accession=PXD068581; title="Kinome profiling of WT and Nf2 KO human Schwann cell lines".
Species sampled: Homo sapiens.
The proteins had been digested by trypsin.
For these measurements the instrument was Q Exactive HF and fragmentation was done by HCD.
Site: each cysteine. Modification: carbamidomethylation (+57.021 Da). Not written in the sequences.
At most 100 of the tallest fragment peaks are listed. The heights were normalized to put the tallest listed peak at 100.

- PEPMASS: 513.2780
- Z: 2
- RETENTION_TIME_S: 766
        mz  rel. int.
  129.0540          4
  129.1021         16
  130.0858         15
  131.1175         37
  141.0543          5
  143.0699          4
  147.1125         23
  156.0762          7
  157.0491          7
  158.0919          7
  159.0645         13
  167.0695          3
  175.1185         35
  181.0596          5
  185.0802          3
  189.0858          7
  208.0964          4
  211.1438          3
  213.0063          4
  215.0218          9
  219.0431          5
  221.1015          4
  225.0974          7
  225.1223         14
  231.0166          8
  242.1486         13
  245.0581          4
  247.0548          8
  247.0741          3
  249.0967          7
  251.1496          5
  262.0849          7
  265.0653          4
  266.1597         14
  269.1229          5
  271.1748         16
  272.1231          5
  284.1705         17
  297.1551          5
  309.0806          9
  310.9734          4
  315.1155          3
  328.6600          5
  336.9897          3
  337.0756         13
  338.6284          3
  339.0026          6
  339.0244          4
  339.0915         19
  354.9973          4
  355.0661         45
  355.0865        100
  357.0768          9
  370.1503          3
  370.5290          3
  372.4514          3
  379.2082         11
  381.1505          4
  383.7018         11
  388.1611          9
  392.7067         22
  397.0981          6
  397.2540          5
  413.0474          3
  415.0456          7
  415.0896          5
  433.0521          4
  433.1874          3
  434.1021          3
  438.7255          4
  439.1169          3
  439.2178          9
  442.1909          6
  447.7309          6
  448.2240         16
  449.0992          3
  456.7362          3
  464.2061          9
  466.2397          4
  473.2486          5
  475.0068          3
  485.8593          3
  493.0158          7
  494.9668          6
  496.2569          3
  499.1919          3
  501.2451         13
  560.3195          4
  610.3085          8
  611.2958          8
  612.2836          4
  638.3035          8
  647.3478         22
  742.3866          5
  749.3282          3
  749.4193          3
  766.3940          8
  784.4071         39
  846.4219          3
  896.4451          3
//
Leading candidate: LQHSYLHK (prob. 99%)
Formula: C47H72N14O12
Share of listed intensity explained: 33%
Bonds covered: 7 of 7
Protein: Cyclin-dependent kinase 4 (CDK4, P11802)
Protein positions: 290-297
Protein's organism: Homo sapiens
Interpreted peaks:
y6	784.4071
y1	147.1125
y5	647.3478
y6^2+	392.7067
y2	284.1705
b4-18	448.2240
y1-18	129.1021
y1-17	130.0858
b2-17	225.1223
y2-18	266.1597
internal-HSYL	501.2451
b2	242.1486
y6-18^2+	383.7018
b3	379.2082
internal-HSY	388.1611
y6-18	766.3940
b5-18	611.2958
y7-18^2+	447.7309
b6	742.3866
y3	397.2540
y4	560.3195
b4	466.2397
internal-HSY-18	370.1503
y7^2+	456.7362